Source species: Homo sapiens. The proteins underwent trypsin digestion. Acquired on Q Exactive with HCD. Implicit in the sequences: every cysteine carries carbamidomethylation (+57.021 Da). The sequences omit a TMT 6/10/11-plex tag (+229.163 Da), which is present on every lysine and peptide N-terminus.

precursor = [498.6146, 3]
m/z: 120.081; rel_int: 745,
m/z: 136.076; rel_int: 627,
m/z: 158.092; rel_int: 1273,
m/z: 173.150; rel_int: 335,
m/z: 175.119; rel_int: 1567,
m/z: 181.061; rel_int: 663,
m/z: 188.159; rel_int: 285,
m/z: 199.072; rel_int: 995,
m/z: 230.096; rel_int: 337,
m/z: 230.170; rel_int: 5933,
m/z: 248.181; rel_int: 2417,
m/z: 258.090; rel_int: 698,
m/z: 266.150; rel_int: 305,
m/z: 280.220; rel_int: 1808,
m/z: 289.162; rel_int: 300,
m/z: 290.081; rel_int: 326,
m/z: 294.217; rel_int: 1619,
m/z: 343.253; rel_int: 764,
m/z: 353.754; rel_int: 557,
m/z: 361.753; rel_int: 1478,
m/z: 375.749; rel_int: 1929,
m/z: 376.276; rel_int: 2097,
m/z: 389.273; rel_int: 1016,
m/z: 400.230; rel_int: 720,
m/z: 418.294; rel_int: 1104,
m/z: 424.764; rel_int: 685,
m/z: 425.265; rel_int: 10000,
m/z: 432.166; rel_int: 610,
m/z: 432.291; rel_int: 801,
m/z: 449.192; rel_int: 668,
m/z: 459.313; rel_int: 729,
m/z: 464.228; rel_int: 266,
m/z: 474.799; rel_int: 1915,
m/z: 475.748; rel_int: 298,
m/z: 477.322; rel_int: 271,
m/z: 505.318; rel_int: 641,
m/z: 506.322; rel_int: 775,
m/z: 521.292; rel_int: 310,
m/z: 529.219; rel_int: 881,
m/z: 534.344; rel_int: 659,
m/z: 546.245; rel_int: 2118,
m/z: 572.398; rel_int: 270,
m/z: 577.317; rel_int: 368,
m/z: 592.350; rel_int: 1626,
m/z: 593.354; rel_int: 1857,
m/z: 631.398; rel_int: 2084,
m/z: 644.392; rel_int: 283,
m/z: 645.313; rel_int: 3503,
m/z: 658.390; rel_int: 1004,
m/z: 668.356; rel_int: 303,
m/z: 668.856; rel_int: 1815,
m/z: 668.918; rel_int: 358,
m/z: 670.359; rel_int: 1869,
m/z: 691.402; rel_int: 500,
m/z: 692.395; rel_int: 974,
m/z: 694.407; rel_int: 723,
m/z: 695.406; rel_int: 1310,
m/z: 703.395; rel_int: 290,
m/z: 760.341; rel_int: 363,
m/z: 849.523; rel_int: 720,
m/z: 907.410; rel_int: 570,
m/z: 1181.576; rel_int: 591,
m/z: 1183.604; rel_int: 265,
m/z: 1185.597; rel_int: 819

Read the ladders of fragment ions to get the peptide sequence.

A neutral mass of 1492.822 Da follows from the precursor at m/z 498.6146 with charge 3+.

y series, read from the C-terminus, starting from water plus a proton (19.018):
y1 175.119: +156.101 = R
y? 289.162: +114.043 = tentatively N, or G + G
y? 449.192: +160.030 = C(+57.02)
y? 546.245: +97.053 = P
y? 645.313: +99.068 = V
y? 760.341: +115.028 = D
y? 907.410: +147.069 = F
MH+ exceeds the last y ion by 586.42, corresponding to K(+229.16) with the terminal +229.16

Combined: KFDVPC<gap 114.043>R. These steps give only the mass of each gap.

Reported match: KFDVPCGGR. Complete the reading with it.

GG accounts for the 114.043 gap (calc. 114.043).
Total: 1492.823 Da calculated, 1492.822 Da from the precursor.

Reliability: confident, 99%
Peak annotations:
425.265  b3^2
230.170  tag ion
645.313  y6
546.245  y5
474.799  b4^2
294.217  b1^2
175.119  y1
158.092  y1-17
529.219  y5-17
120.081  imm F
849.523  b3
449.192  y4
432.166  y4-17
907.410  y8
760.341  y7
289.162  y3